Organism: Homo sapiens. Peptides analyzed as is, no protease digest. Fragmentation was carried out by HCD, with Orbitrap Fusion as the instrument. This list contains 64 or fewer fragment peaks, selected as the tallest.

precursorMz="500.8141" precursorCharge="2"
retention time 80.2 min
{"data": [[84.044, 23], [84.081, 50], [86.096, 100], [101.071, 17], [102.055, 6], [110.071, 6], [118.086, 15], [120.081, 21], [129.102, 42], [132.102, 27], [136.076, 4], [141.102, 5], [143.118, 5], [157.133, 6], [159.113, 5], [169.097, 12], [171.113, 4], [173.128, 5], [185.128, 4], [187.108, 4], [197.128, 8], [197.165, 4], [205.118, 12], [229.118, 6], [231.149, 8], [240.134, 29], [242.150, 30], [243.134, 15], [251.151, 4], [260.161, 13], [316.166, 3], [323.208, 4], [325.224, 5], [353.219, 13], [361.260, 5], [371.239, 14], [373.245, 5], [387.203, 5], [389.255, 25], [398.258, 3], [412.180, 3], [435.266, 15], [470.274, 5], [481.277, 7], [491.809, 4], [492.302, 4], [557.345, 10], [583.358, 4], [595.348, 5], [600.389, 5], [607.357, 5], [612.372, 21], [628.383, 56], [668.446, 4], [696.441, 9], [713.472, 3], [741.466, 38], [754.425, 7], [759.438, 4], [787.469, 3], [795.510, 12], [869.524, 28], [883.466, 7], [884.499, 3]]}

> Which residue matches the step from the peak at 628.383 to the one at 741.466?
Subtraction gives 113.083, which matches the residue mass of leucine or isoleucine (L/I) (113.084).

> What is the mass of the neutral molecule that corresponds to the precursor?
Using (m/z − 1.00728) × 2, the mass is 999.614 Da.

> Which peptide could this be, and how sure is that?
* KIFPAALQL - firm, 99%

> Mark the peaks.
84.04	imm Q-NH3
84.08	imm K-NH3
86.10	imm L/I
101.07	imm Q
120.08	imm F
132.10	y1
141.10	PA-CO internal
157.13	AL-CO internal
169.10	PA internal
185.13	AL internal
240.13	PAA internal
242.15	y2-H2O
243.13	y2-NH3
260.16	y2
316.17	FPA internal
353.22	PAAL internal
361.26	a3
371.24	b7^2+
373.25	y3
387.20	FPAA internal
389.26	b3
435.27	b8^2+
481.28	PAALQ internal
491.81	parent-H2O^2+
492.30	parent-NH3^2+
557.35	b5
595.35	y6-NH3
600.39	a6
612.37	y6
628.38	b6
713.47	a7
741.47	b7
759.44	y7
869.52	b8

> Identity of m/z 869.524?
m/z 869.524 = b8; the first 8 residues (KIFPAALQ), charge 1+.